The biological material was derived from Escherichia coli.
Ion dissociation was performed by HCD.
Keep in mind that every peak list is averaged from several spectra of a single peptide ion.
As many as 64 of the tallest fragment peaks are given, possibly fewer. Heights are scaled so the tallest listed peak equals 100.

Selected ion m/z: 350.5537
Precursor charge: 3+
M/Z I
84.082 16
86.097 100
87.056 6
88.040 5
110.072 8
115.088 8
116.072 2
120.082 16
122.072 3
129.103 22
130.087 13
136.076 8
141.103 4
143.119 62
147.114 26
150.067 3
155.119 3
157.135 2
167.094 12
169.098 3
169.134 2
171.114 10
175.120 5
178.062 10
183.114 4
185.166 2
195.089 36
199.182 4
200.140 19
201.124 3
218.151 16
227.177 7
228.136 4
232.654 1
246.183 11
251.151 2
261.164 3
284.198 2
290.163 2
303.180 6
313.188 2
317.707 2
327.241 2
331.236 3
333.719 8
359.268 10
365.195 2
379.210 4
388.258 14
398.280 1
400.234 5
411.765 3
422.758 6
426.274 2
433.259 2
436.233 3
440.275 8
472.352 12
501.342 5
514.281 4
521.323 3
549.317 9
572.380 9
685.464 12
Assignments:
147.114  y1
218.151  y2
331.236  y3
388.258  y4
501.342  y5
572.380  y6
685.464  y7
411.765  y8 2+
440.275  y9 2+
171.114  b2
228.136  b3
365.195  b4
549.317  b6
129.103  y1-H2O
130.087  y1-NH3
201.124  y2-NH3
143.119  a2
200.140  a3
521.323  a6
167.094  internal-GH-CO
195.089  internal-GH
251.151  internal-HL
284.198  internal-LGL
379.210  internal-GHLA
84.082  imm(K-NH3)
86.097  imm(L/I)
110.072  imm(H)
Plausible peptides:
- GLGHLALGLAK, probability 99%
Protein match: 2-succinyl-5-enolpyruvyl-6-hydroxy-3-cyclohexene-1-carboxylate synthase (menD, P17109) | Location: 57-67 | Residues the ladder does not order: G1-L2